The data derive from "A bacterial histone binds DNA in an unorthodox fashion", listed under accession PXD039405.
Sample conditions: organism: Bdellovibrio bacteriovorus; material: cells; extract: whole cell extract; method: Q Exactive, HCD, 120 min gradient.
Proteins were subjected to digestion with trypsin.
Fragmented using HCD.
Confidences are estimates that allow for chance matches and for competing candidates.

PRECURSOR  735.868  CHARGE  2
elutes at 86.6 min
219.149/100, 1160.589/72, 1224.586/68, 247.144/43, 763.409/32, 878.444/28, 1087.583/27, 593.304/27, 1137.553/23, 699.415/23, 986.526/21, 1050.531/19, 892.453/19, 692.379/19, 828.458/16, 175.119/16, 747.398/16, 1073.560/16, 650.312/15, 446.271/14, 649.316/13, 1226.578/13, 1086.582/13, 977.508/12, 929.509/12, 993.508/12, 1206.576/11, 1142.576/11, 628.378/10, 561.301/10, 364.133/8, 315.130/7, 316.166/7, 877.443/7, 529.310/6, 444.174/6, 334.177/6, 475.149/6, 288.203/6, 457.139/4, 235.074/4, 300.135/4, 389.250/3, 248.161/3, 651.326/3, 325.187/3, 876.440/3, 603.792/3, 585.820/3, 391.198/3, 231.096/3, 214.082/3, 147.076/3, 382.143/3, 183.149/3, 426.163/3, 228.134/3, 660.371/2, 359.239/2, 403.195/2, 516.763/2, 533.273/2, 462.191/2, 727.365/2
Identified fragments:
  175.12 y1 +R
  288.20 y2 +L
  359.24 y3 +A
  446.27 y4 +S
  593.30 y5 +M(ox)
  692.38 y6 +V
  763.41 y7 +A
  892.45 y8 +E
  993.51 y9 +T
  1050.53 y10 +G
  1137.55 y11 +S
  1224.59 y12 +S
  247.14 b2 +FV
  334.18 b3 +S
  529.31 y5-CH4SO
  628.38 y6-CH4SO
  699.42 y7-CH4SO
  828.46 y8-CH4SO
  929.51 y9-CH4SO
  986.53 y10-CH4SO
  516.76 y10-H2O^2
  1073.56 y11-CH4SO
  1160.59 y12-CH4SO
  1206.58 y12-H2O
  603.79 y12-H2O^2
  316.17 b3-H2O
  403.20 b4-H2O
  219.15 a2
  231.10 int. TE
  235.07 int. M(ox)S
Top hit: FVSSGTEAVM(ox)SALR (99%)
PTMs: oxidation on M10; Monoisotopic mass: 1469.7184 Da; Matched intensity: 71%; Protein: Glutamate-1-semialdehyde 2,1-aminomutase (hemL, Q6MHT9); Taxon: Bdellovibrio bacteriovorus; Stretches of unproven order: F1-V2
Likely also present: FSM(ox)PLNIGAASDTK, charge 2, m/z 734.36; its peaks: y2 248.16, b3 382.14, y7 649.32, y9 876.44, y11 1086.58